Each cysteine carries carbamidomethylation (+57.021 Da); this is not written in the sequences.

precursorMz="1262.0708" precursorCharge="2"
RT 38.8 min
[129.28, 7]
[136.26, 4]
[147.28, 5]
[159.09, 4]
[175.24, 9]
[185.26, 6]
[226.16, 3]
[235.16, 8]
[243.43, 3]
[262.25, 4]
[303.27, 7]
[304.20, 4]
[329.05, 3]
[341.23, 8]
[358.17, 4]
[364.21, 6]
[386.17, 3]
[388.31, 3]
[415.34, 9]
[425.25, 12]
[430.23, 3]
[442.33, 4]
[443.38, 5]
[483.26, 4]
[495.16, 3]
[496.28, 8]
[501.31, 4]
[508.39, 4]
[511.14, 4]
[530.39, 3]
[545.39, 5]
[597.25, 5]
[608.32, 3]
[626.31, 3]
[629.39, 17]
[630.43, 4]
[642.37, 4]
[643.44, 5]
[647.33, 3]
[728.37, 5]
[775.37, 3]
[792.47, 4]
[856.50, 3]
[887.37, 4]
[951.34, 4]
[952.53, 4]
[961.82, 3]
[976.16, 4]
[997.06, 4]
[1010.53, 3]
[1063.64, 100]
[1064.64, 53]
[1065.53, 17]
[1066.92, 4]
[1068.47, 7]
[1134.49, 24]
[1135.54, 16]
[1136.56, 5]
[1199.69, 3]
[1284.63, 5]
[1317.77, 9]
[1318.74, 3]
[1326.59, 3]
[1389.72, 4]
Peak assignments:
629.39 → b7
425.25 → y3 or b5-H2O
415.34 → a5
147.28 → y1
443.38 → b5
728.37 → y6
1284.63 → y11
597.25 → y5
630.43 → b7 isotope
792.47 → b8
262.25 → y2
136.26 → Imm-Y
1010.53 → b10
775.37 → b8-NH3
226.16 → b3-NH3
1326.59 → b13
856.50 → y7
Call: KGGSIADYAFNDSDPEKMTAYDK, probability 99%
Theoretical neutral mass: 2522.1271 Da
Matched intensity: 19%
Measured neutral mass: 2522.127 Da
Order not fixed by the main ion series: K1-I5, A6-D7, A9-F10, N11-D12, D14-E16, T19-Y21

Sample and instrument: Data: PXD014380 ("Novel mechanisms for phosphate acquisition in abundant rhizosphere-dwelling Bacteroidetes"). Taxon: Flavobacterium sp. 316. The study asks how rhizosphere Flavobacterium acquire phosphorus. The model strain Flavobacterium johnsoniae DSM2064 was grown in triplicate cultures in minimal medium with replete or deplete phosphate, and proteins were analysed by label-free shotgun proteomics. Cultures in Minimal A medium (glucose) with 1.4 mM or 50 µM KH2PO4, harvested mid-exponential (~18 h); tryptic peptides, nanoLC reversed phase C18 (PepMap), Orbitrap Fusion, HCD with ion trap MS2, label-free quantification (MaxQuant). Recorded for this sample: strain: DSM2064 (UW101); treatment: phosphate replete; dose: 1.4 mM KH2PO4; medium: Minimal A medium with glucose. Protein cleavage by trypsin. For these measurements the instrument was Orbitrap Fusion ETD. Fragments were measured at unit resolution, so match them within 0.5 m/z.